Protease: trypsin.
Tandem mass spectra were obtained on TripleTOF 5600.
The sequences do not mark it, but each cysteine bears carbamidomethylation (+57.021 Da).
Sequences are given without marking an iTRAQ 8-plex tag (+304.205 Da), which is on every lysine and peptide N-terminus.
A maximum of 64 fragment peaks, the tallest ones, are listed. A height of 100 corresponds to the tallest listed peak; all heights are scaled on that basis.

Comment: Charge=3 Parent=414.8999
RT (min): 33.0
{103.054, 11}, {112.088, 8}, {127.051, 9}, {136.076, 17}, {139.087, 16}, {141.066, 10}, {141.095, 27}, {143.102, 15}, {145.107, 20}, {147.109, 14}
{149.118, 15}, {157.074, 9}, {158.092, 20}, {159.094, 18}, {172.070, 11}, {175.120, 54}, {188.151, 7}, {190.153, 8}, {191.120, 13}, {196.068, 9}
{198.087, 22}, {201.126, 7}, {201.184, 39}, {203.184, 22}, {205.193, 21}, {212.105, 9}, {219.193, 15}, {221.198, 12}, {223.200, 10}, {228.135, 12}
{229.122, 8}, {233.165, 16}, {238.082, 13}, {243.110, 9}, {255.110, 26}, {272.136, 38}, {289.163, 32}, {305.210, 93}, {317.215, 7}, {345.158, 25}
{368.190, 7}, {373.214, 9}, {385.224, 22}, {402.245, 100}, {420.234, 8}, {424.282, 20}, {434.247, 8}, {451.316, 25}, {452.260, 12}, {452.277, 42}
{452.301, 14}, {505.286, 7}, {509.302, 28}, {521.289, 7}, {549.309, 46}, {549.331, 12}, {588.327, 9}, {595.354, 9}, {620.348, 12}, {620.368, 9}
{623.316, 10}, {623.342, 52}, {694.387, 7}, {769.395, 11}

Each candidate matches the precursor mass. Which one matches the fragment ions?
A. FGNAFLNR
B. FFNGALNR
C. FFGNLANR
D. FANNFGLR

A fits best. Matched b and y ions stand at 9 for A, 4 for B, 3 for C and 2 for D.

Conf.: 99%
Interpreted peaks: R-NH3 immonium (112.09), y1-NH3 (158.09), y1 (175.12), GNA internal (243.11), y2-NH3 (272.14), y2 (289.16), tag ion (305.21), y3-NH3 (385.22), y3 (402.25), a1 (424.28), b1 (452.28), b2 (509.30), y4 (549.31), a3 (595.35), y5 (620.35), b3 (623.34), b4 (694.39)